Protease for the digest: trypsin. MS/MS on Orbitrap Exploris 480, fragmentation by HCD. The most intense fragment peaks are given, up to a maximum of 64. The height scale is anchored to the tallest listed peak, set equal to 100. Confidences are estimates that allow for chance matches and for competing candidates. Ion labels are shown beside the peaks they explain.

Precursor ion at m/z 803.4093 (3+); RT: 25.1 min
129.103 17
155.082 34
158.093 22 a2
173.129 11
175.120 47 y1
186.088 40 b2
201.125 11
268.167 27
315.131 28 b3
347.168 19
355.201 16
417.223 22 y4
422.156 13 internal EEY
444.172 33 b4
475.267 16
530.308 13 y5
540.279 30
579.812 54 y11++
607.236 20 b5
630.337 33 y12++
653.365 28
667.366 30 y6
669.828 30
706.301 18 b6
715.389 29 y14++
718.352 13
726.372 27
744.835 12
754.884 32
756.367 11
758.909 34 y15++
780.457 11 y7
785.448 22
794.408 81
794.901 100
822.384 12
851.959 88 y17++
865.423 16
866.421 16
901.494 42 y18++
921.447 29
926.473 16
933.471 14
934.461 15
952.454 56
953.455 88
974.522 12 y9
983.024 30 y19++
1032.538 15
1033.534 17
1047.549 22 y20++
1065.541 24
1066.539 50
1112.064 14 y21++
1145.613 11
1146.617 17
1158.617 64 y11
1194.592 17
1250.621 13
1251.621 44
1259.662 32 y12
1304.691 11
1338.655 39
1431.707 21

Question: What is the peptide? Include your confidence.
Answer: NAEEYVVSSGITPSGHIHIGNAR (99%)